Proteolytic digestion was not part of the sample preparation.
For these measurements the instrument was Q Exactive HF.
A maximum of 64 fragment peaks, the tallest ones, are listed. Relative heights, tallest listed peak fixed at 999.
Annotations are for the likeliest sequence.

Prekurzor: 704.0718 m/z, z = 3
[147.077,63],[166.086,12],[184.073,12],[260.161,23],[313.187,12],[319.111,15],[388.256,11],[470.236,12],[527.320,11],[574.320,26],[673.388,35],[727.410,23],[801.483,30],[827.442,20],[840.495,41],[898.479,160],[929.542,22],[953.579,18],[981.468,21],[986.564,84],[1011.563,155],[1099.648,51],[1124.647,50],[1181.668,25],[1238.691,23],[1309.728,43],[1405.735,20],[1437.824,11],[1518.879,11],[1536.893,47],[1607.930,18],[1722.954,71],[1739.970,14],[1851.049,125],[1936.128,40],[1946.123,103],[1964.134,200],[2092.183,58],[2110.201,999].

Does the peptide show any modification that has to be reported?
No modifications to list.

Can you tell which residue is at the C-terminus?
Glutamine [Q].

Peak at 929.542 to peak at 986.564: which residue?
The gap equals 57.022 and corresponds to glycine (G), which has a residue mass of 57.021.

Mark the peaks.
2110.201 = parent, 1964.134 = b19, 898.479 = b8, 1011.563 = b9, 1851.049 = b18, 1946.123 = b19-H2O, 986.564 = y10, 1722.954 = b17, 147.077 = y1, 1099.648 = y11, 1124.647 = b10, 1536.893 = b15, 1309.728 = b13, 1936.128 = a19, 673.388 = y6, 801.483 = y7, 574.320 = y5, 1181.668 = b11, 1238.691 = b12, 260.161 = y2, 929.542 = y9, 827.442 = b7, 1607.930 = b16, 470.236 = b4, 1518.879 = b15-H2O, 1437.824 = b14, 388.256 = y3

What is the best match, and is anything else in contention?
SPERPFLAILGGAKVADKIQ
Assignment confidence: 0.99
Other contenders: nothing close

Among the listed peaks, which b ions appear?
b4, b7, b8, b9, b10, b11, b12, b13, b14, b15, b16, b17, b18 and b19.

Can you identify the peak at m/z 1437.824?
Assignment for m/z 1437.824: b14, i.e. the first 14 residues (SPERPFLAILGGAK), charge 1+.

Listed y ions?
y1, y2, y3, y5, y6, y7, y9, y10 and y11.